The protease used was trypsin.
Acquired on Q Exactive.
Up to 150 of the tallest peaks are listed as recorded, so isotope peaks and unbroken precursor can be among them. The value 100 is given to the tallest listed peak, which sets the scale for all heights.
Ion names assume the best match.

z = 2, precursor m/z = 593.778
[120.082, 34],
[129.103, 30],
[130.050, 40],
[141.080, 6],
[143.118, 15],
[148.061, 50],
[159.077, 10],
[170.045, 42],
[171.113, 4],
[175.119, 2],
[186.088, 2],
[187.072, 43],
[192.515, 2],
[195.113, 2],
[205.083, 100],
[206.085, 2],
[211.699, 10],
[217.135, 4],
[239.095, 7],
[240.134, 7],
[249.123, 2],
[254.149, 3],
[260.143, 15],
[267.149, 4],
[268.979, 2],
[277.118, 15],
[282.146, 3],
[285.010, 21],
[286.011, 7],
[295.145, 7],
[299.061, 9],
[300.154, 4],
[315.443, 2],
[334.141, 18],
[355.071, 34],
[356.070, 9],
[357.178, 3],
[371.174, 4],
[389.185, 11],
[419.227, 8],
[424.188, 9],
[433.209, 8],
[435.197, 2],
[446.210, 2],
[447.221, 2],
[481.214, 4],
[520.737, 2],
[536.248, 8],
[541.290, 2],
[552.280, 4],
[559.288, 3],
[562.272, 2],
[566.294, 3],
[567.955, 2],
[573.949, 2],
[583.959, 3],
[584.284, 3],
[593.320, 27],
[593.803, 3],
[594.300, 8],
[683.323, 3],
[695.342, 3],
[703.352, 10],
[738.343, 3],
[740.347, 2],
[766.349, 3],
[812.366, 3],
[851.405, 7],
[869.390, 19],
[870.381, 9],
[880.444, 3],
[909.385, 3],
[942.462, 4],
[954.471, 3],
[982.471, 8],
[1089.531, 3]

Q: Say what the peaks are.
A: {"148.06": "y1", "205.08": "y2", "260.14": "b2", "389.19": "b3", "536.25": "b4", "683.32": "b5", "812.37": "b6", "869.39": "b7", "435.20": "b7++", "982.47": "b8", "130.05": "y1-H2O", "187.07": "y2-H2O", "300.15": "y3-H2O", "357.18": "y4-H2O", "371.17": "b3-H2O", "954.47": "a8", "143.12": "internal GI-CO", "171.11": "internal GI", "249.12": "internal EF-CO", "267.15": "internal FF-CO", "277.12": "internal EF", "295.15": "internal FF", "334.14": "internal FEG", "424.19": "internal EFF", "447.22": "internal FEGI", "552.28": "internal KEFF", "120.08": "immonium F", "206.09": "y2 isotope"}

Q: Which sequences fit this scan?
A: MKEFFEGIGE
Posterior probability: 99%

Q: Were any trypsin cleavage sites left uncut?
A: 1 in total, after K2.